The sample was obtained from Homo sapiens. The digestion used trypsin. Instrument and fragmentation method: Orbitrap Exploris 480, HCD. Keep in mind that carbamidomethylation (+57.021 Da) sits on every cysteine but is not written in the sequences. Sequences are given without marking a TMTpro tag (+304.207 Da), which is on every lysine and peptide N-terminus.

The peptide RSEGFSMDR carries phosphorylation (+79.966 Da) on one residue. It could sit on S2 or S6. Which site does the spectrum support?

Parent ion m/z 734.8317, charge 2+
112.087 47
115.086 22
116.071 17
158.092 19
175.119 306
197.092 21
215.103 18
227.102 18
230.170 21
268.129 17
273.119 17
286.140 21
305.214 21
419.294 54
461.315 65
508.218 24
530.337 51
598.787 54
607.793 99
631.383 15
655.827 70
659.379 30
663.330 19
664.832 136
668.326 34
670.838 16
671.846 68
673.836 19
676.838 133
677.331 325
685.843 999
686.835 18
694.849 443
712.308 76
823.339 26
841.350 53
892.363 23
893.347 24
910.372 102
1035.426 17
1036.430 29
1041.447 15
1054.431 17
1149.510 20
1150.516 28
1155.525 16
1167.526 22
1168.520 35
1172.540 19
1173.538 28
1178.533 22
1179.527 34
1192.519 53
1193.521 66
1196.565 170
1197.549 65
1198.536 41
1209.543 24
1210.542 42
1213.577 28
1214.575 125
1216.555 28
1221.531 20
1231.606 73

The assignment to S2 agrees with y4 at 508.218, y6 at 712.308 and y7 at 841.350, while the assignment to S6 does not. The residue carrying it is S2: RS(+79.97)EGFSMDR.

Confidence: confident, 99%
Assignments:
y1	175.119
y4	508.218
y6	712.308
y7	841.350
b1	461.315
b7	1179.527
y1-NH3	158.092
y2-NH3	273.119
y7-H2O	823.339
y8-H3PO4	910.372
b2-H3PO4	530.337
b3-H3PO4	659.379
b8-H3PO4	1196.565
b8-H3PO4^2	598.787
parent-H3PO4^2	685.843
R-NH3 immonium	112.087
whole tag	305.214